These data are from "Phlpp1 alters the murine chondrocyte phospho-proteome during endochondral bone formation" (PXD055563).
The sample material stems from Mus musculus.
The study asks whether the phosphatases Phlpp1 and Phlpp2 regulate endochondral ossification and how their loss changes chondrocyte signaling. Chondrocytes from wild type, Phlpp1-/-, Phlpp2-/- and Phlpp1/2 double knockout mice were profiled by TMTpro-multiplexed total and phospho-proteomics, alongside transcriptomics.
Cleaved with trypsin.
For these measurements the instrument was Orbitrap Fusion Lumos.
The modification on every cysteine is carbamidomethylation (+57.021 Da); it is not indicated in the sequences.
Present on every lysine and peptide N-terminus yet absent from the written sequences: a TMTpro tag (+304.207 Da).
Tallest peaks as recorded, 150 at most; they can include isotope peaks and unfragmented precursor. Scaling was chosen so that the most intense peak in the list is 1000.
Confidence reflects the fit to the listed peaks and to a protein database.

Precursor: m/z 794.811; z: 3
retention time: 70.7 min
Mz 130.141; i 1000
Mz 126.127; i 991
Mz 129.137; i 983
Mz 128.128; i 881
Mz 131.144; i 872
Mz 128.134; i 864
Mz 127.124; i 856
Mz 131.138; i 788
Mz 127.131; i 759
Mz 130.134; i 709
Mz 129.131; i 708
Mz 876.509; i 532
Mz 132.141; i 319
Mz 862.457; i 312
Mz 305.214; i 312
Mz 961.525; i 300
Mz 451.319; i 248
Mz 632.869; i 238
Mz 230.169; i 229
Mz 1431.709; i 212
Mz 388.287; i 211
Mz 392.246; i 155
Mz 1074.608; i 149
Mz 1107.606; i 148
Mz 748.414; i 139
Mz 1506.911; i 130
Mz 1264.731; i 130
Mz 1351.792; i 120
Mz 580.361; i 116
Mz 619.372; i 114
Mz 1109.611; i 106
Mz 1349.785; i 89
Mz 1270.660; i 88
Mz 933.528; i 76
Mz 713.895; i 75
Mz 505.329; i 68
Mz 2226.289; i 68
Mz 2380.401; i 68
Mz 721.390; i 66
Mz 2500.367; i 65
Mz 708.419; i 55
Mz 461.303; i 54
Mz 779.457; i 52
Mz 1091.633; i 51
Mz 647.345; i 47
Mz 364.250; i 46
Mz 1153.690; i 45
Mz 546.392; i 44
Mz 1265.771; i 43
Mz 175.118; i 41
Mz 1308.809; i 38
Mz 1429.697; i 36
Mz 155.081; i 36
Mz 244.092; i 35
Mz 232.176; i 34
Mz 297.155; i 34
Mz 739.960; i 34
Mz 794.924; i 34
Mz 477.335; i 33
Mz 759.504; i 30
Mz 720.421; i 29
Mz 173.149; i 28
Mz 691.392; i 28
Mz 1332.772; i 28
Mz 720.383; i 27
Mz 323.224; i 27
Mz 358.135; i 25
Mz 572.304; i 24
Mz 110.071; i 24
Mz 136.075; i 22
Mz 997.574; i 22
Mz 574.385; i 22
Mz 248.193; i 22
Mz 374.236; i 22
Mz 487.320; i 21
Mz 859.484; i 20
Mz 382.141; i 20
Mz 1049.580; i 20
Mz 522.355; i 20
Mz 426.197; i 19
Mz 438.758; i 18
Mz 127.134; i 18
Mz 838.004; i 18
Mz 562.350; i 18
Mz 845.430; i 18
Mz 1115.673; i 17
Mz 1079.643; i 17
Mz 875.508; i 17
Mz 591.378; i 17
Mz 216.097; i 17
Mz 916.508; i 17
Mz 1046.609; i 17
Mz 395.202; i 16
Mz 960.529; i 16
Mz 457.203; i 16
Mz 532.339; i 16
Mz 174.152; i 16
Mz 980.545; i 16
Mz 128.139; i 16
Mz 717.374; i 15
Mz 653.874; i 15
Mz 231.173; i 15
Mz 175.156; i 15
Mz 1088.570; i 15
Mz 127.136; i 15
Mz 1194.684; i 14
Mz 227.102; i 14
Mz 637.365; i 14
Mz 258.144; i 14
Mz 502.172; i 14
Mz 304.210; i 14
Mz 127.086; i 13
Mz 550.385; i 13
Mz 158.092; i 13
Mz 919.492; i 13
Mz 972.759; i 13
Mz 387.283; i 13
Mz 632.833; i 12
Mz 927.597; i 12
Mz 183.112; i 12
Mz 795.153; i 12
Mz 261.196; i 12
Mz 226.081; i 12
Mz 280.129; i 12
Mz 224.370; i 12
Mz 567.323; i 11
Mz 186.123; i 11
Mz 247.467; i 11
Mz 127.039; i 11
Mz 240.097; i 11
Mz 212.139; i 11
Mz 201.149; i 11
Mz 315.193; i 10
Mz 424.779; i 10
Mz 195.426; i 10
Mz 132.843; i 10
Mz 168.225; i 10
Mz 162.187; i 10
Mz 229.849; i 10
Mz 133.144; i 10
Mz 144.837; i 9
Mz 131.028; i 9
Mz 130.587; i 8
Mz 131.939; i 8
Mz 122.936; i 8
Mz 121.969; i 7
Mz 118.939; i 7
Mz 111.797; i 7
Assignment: SLNENVLKPAQEK (high, 99%)
Formula: C87[13C]21H183N21[15N]6O31; Monoisotopic mass: 2381.4100 Da; Backbone bonds with an ion: 12 of 12; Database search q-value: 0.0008; Precursor neutral mass: 2381.411 Da; Order taken from the database: none
Peak labels:
- 451.319: y1
- 580.361: y2
- 708.419: y3
- 779.457: y4
- 876.509: y5
- 438.758: y5²⁺
- 1308.809: y6
- 392.246: b1
- 505.329: b2
- 619.372: b3
- 748.414: b4
- 862.457: b5
- 961.525: b6
- 1074.608: b7
- 1506.911: b8
- 838.004: b10²⁺
- 562.350: y2-H2O
- 691.392: y3-NH3
- 859.484: y5-NH3
- 487.320: b2-H2O
- 845.430: b5-NH3
- 364.250: a1
- 477.335: a2
- 591.378: a3
- 720.421: a4
- 933.528: a6
- 1046.609: a7
- 216.097: internal-NE-CO
- 226.081: internal-NE-H2O
- 244.092: internal-NE
- 297.155: internal-PAQ
- 358.135: internal-NEN
- 426.197: internal-PAQE
- 457.203: internal-NENV
- 546.392: internal-LK
- 759.504: internal-NVLK
- 305.214: tag ion
- 126.127: reporter
- 127.124: reporter
- 127.131: reporter
- 127.134: reporter
- 127.136: reporter
- 128.128: reporter
- 128.134: reporter
- 128.139: reporter
- 129.131: reporter
- 129.137: reporter
- 130.134: reporter
- 130.141: reporter
- 131.138: reporter
- 131.144: reporter
- 132.141: reporter
- 133.144: reporter